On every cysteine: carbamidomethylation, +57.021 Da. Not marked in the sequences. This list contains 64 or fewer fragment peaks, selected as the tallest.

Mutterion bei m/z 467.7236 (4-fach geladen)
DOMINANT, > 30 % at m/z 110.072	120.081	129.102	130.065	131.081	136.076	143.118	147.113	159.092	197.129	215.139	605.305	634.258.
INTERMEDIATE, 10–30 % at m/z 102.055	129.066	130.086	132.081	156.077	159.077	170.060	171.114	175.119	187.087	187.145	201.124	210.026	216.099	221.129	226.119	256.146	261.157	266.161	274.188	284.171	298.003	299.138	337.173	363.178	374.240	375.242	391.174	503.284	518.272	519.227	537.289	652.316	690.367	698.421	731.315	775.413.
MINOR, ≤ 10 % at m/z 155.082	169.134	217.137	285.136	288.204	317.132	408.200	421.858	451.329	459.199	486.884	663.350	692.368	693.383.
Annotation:
147.113	y(1)+
284.171	y(2)+
518.272	y(4)+
605.305	y(5)+
775.413	y(7)+
129.102	y(1)-H2O+
130.086	y(1)-NH3+
266.161	y(2)-H2O+
391.174	b(4)-H2O+
519.227	b(5)-H2O+
634.258	b(6)-H2O+
731.315	b(7)-H2O+
459.199	b(8)-H2O++
102.055	a(1)+
216.099	internal-SAG
408.200	internal-AAHQ
110.072	imm(H)
120.081	imm(F)
159.092	imm(W)
Interpretation: EAAHQDPWSAGLSSFHK - 90%
Modified residues: none; Chemical formula: C83H118N24O26; Monoisotopic mass: 1866.8649 Da; Precursor error: +0.2 ppm; Explained intensity: 44%; From protein: Dynein axonemal heavy chain 6 (DNAH6, Q9C0G6); Taxon: Homo sapiens; Precursor neutral mass: 1866.865 Da; Order not shown by the fragments: E1-A10, G11-L12, S14-F15

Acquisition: Sample origin: Homo sapiens. Digestion was done with trypsin. The experiment used HCD for fragmentation.